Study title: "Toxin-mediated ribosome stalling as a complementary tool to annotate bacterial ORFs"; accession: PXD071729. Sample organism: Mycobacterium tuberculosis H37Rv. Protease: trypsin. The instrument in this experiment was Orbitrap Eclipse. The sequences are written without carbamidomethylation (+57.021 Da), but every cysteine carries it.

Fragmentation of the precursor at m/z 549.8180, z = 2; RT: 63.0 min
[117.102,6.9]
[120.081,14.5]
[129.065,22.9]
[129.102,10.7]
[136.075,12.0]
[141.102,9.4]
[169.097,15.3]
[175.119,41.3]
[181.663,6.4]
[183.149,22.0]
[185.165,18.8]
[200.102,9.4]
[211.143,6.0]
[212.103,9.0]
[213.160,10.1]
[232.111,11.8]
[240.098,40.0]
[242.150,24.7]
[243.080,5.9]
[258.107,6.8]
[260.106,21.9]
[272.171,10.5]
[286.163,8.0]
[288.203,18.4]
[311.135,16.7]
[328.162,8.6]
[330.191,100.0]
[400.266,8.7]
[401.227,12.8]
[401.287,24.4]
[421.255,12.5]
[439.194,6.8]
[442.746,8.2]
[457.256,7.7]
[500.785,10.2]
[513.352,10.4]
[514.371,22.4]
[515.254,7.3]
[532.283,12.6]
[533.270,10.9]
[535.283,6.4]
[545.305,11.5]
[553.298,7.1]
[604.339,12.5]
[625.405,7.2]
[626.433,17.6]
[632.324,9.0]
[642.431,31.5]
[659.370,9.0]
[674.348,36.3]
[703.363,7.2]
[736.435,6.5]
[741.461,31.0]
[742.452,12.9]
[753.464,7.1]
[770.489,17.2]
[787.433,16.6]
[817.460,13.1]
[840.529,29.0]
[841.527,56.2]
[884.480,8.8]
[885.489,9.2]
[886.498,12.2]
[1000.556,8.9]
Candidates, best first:
- EQAQQLLLR: 0.99
PTMs: none | Precursor mass error: +1.9 ppm | Explained intensity: 30% | Backbone bonds with an ion: 7 of 8 | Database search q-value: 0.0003 | Neutral mass: 1097.621 Da | Stretches of unproven order: E1-Q2
Fragment matches:
[117.102,6.9] = ?
[120.081,14.5] = ?
[129.065,22.9] = ?
[129.102,10.7] = ?
[136.075,12.0] = ?
[141.102,9.4] = ?
[169.097,15.3] = ?
[175.119,41.3] = y1
[181.663,6.4] = ?
[183.149,22.0] = ?
[185.165,18.8] = ?
[200.102,9.4] = ?
[211.143,6.0] = ?
[212.103,9.0] = ?
[213.160,10.1] = ?
[232.111,11.8] = ?
[240.098,40.0] = b2-H2O
[242.150,24.7] = ?
[243.080,5.9] = ?
[258.107,6.8] = b2
[260.106,21.9] = ?
[272.171,10.5] = ?
[286.163,8.0] = ?
[288.203,18.4] = y2
[311.135,16.7] = b3-H2O
[328.162,8.6] = QAQ internal
[330.191,100.0] = ?
[400.266,8.7] = ?
[401.227,12.8] = ?
[401.287,24.4] = y3
[421.255,12.5] = ?
[439.194,6.8] = b4-H2O
[442.746,8.2] = ?
[457.256,7.7] = ?
[500.785,10.2] = ?
[513.352,10.4] = ?
[514.371,22.4] = y4
[515.254,7.3] = ?
[532.283,12.6] = ?
[533.270,10.9] = ?
[535.283,6.4] = ?
[545.305,11.5] = ?
[553.298,7.1] = ?
[604.339,12.5] = ?
[625.405,7.2] = y5-NH3
[626.433,17.6] = ?
[632.324,9.0] = ?
[642.431,31.5] = y5
[659.370,9.0] = ?
[674.348,36.3] = ?
[703.363,7.2] = ?
[736.435,6.5] = ?
[741.461,31.0] = ?
[742.452,12.9] = ?
[753.464,7.1] = y6-NH3
[770.489,17.2] = y6
[787.433,16.6] = ?
[817.460,13.1] = ?
[840.529,29.0] = ?
[841.527,56.2] = y7
[884.480,8.8] = ?
[885.489,9.2] = ?
[886.498,12.2] = ?
[1000.556,8.9] = ?